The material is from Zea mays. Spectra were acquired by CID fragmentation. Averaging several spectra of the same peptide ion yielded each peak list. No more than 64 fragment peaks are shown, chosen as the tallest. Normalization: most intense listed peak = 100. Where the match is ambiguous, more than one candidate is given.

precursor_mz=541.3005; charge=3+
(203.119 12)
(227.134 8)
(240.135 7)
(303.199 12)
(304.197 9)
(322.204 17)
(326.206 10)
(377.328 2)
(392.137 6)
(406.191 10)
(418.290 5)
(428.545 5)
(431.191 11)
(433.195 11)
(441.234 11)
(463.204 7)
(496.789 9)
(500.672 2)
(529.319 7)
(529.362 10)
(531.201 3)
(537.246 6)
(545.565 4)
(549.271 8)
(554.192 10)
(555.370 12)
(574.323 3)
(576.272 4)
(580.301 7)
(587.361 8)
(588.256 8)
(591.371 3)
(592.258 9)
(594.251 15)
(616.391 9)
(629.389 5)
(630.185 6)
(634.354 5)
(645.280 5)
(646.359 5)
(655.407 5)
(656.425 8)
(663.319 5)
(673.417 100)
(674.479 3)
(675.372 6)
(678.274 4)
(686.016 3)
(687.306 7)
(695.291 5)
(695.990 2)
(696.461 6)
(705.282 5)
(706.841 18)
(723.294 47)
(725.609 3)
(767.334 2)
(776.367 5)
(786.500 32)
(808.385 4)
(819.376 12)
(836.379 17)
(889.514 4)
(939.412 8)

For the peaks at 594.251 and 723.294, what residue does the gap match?
A difference of 129.043 is observed; it matches glutamate (E), residue mass 129.043.

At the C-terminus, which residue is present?
K, lysine.

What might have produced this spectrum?
VMEAYELIGSLLVGK
How sure: confident
Could also be: none in contention

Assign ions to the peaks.
- a2, 203.119
- y3, 303.199
- internal-YEL, 406.191
- b4, 431.191
- y5, 529.362
- b5, 594.251
- y6, 616.391
- y7-H2O, 655.407
- y7, 673.417
- a6, 695.291
- b6-H2O, 705.282
- b6, 723.294
- y8, 786.500
- a7, 808.385
- b7, 836.379

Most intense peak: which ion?
The ion y7 accounts for m/z 673.417: the last 7 residues (GSLLVGK), charge 1+.

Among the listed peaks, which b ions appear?
b4, b5, b6 and b7.

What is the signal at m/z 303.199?
The identity of the m/z 303.199 peak is y3: the last 3 residues (VGK), charge 1+.

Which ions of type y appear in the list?
y3, y5, y6, y7 and y8.